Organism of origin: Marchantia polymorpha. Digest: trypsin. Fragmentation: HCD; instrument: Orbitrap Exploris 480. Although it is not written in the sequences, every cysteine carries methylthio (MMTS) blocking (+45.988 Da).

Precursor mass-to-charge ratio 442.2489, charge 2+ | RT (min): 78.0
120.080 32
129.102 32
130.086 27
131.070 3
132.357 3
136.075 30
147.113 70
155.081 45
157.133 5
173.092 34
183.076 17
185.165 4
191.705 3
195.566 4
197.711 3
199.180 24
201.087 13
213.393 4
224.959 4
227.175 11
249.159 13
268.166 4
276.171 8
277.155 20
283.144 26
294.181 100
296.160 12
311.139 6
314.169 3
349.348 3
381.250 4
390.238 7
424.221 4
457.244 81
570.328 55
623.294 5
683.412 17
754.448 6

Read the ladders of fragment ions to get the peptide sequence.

The precursor, m/z 442.2489 with charge state 2+, has neutral mass 882.483 Da.

y ions in order from the C-terminus, measured from water plus a proton (19.018):
y1 147.113: +128.095 = K
y2 294.181: +147.068 = F
y3 457.244: +163.063 = Y
y4 570.328: +113.084 = L/I
y5 683.412: +113.084 = L/I
y6 754.448: +71.036 = A
From the final y ion to the full peptide (MH+): 129.04 = E

b ladder from the N-terminus, baseline proton = 1.007:
b2 201.087: +200.080 = tentatively A + E, order unknown
b3 314.169: +113.082 = L/I

Answer: the peptide is EALLYFK, with calculated mass 882.485 Da. Telling L from I takes more than these masses.

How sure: 99%
Annotated peaks:
ion	m/z
y1	147.113
y2	294.181
y3	457.244
y4	570.328
y5	683.412
y6	754.448
b2	201.087
b3	314.169
y1-H2O	129.102
y1-NH3	130.086
y2-H2O	276.171
y2-NH3	277.155
b2-H2O	183.076
b3-H2O	296.160
a2	173.092
LL-CO internal	199.180
LL internal	227.175
YF-CO internal	283.144
YF internal	311.139
LLY internal	390.238
LYF internal	424.221
Imm-F	120.080
Imm-Y	136.075